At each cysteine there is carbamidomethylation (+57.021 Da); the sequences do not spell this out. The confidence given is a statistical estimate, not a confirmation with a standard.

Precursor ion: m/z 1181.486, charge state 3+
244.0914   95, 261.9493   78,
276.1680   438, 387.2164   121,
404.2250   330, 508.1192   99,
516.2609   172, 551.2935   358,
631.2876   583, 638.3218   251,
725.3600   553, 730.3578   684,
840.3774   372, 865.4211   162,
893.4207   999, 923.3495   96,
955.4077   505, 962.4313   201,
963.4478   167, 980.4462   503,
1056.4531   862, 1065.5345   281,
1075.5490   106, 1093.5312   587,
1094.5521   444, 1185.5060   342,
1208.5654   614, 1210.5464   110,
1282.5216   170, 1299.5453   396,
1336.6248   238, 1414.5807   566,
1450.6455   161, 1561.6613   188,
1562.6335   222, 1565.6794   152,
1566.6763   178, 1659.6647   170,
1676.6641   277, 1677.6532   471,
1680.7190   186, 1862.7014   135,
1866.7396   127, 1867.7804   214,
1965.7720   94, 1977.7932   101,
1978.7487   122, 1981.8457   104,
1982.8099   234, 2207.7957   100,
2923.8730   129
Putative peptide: RMVEDVYSLDQNDDGEDFDNETDDSSFQTR
Certainty: 99%
Mods: none
Formula: C144H212N40O63S
Theoretical neutral mass: 3541.4336 Da
Intensity explained: 85%
Bonds covered: 25 of 29
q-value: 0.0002
Taxon: Ramazzottius varieornatus
Order taken from the database: R1-V3, G15-E16, T29-R30
Annotation: 276.1680 (y2+); 404.2250 (y3+); 551.2935 (y4+); 638.3218 (y5+); 725.3600 (y6+); 840.3774 (y7+); 955.4077 (y8+); 1056.4531 (y9+); 1185.5060 (y10+); 1299.5453 (y11+); 1414.5807 (y12+); 1561.6613 (y13+); 1676.6641 (y14+); 1862.7014 (y16+); 1977.7932 (y17+); 387.2164 (b3+); 516.2609 (b4+); 631.2876 (b5+); 730.3578 (b6+); 893.4207 (b7+); 980.4462 (b8+); 1093.5312 (b9+); 1208.5654 (b10+); 1336.6248 (b11+); 1450.6455 (b12+); 1565.6794 (b13+); 1680.7190 (b14+); 1981.8457 (b17+); 1282.5216 (y11-NH3+); 1659.6647 (y14-NH3+); 923.3495 (y16-NH3++); 962.4313 (b8-H2O+); 865.4211 (a7+); 1065.5345 (a9+); 244.0914 (int(DQ)); 1566.6763 (b13+ isotope); 1677.6532 (y14+ isotope)

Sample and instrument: The study covers Ramazzottius varieornatus and Hypsibius exemplaris. Conditions of this sample: material: storage cells; treatment: starved 48 h. Cleaved with trypsin. Spectra from Orbitrap Exploris 480, fragmentation method HCD.